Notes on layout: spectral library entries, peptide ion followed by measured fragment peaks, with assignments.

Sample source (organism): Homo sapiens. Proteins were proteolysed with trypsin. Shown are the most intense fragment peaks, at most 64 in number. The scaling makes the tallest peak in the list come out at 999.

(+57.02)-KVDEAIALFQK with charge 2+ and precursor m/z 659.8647
* 232.070 -> 186,
* 258.144 -> 162 "y2-NH3",
* 261.120 -> 149,
* 268.164 -> 104 "b2-NH3",
* 275.169 -> 143 "y2",
* 338.149 -> 107,
* 343.194 -> 117,
* 345.246 -> 139,
* 355.102 -> 337,
* 359.256 -> 137,
* 359.266 -> 120,
* 373.114 -> 385,
* 374.532 -> 116,
* 400.220 -> 133 "b3",
* 422.238 -> 138 "y3",
* 431.244 -> 105,
* 444.140 -> 104,
* 458.329 -> 112,
* 461.176 -> 225,
* 466.235 -> 127,
* 483.227 -> 136,
* 501.230 -> 128,
* 515.348 -> 670,
* 527.287 -> 236,
* 529.254 -> 135 "b4",
* 535.316 -> 262 "y4",
* 536.294 -> 110,
* 537.283 -> 117,
* 544.799 -> 267,
* 561.279 -> 150,
* 595.330 -> 109,
* 606.357 -> 315 "y5",
* 607.322 -> 109,
* 607.351 -> 272,
* 613.311 -> 142,
* 616.274 -> 135,
* 620.296 -> 179,
* 628.436 -> 646,
* 629.346 -> 208,
* 637.859 -> 124,
* 651.333 -> 115,
* 651.852 -> 150,
* 652.368 -> 118,
* 656.260 -> 104,
* 685.386 -> 172 "a6",
* 711.429 -> 166,
* 713.376 -> 234 "b6",
* 729.478 -> 999,
* 784.415 -> 338 "b7",
* 790.473 -> 188 "y7",
* 840.517 -> 158,
* 841.506 -> 125,
* 857.547 -> 231,
* 928.574 -> 558,
* 943.441 -> 104,
* 1034.548 -> 779 "y9",
* 1035.569 -> 121,
* 1036.530 -> 108,
* 1063.643 -> 142,
* 1088.609 -> 200,
* 1094.583 -> 183,
* 1133.610 -> 370 "y10",
* 1134.647 -> 167,
* 1150.600 -> 207
Chance of being right: 85%